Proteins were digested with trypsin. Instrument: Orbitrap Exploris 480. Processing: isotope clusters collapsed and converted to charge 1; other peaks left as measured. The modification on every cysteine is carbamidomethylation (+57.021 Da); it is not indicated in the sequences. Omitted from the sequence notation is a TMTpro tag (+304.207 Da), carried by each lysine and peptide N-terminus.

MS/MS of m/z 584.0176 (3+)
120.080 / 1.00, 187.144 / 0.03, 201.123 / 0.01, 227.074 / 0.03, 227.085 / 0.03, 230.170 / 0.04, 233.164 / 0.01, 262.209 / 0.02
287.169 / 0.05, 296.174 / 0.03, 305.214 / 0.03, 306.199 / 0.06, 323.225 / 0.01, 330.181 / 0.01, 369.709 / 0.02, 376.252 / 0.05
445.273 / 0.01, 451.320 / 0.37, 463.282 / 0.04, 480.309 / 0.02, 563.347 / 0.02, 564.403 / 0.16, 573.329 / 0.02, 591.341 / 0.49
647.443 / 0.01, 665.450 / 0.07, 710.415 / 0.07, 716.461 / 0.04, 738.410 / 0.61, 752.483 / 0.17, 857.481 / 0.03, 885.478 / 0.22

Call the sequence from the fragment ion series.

From precursor m/z 584.0176 and charge 3+, the neutral mass comes to 1749.031 Da.

The y series goes from the C-terminus, and its starting value is water plus a proton (19.018):
y1 451.320: +432.302 = K(+304.21)
y2 564.403: +113.083 = L/I
y3 665.450: +101.047 = T
y4 752.483: +87.033 = S
Step from the last y ion to MH+: 997.56 = a gap, left open

For the b series, read from the N-terminus and start from a proton (1.007):
b1 376.252: +375.245 = A with the terminal +304.21
b2 463.282: +87.030 = S
b3 591.341: +128.059 = Q
b4 738.410: +147.069 = F
b5 885.478: +147.068 = F

From b 885.478, y 752.483 and the neutral mass: 113.08 = L/I

Calculated mass 1749.032 Da; matched peptide ASQFFISTLK. Note that the steps do not separate L from I.

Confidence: 0.99
Fragment matches: imm. F 120.080, internal IS 201.123, whole tag 305.214, b1 376.252, b2-18 445.273, y1 451.320, b2 463.282, a3 563.347, y2 564.403, b3-18 573.329, b3 591.341, y3-18 647.443, y3 665.450, a4 710.415, b4 738.410, y4 752.483, a5 857.481, b5 885.478